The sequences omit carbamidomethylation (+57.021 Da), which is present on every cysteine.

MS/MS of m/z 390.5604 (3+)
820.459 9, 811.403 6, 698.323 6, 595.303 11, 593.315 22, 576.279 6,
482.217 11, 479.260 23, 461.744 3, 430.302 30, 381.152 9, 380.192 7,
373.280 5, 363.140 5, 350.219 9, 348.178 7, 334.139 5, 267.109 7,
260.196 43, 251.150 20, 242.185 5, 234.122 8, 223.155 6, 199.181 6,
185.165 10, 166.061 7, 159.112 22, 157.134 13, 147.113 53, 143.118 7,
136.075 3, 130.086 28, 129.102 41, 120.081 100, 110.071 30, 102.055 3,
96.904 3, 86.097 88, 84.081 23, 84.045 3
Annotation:
y1	147.113
y2	260.196
y3	373.280
y4	430.302
y7	820.459
b3	350.219
b4	479.260
y1-H2O	129.102
y1-NH3	130.086
y2-H2O	242.185
b5-NH3	576.279
a2	185.165
int. LH-CO	223.155
int. LH	251.150
int. HE	267.109
int. HEN-H2O	363.140
int. LHE	380.192
int. HEN	381.152
imm(E-H2O)	84.045
imm(K-NH3)	84.081
imm(L/I)	86.097
imm(E)	102.055
imm(H)	110.071
imm(F)	120.081
Possible peptides:
#1 VLHENFGIIK (confidence 99%)
Mods: none; Monoisotopic mass: 1168.6604 Da; Precursor mass error: -0.9 ppm; Explained intensity: 80%; Bonds covered: 6 of 9; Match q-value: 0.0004; Order not fixed by the main ion series: V1-H3, N5-F6

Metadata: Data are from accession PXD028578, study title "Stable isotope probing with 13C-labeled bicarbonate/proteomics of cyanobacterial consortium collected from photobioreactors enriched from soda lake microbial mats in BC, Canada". Sampled organism(s): Phormidium sp. OSCR. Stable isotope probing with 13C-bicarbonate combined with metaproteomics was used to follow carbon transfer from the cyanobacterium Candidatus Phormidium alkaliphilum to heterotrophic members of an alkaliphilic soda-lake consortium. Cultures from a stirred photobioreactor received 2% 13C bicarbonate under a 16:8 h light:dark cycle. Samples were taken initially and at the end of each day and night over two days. Cell pellets lysed in SDT buffer with bead beating and heating; FASP tryptic digestion; nanoLC on 50 cm PepMap C18 column, 260 min gradient, Q Exactive Plus Orbitrap; 13C/12C of peptides by Calis-p. Recorded for this sample: material: cell pellet; treatment: 13C-bicarbonate (2% 13C); setting: stirred photobioreactor, 16:8 h light:dark. enzyme=trypsin. Peptides were fragmented with HCD.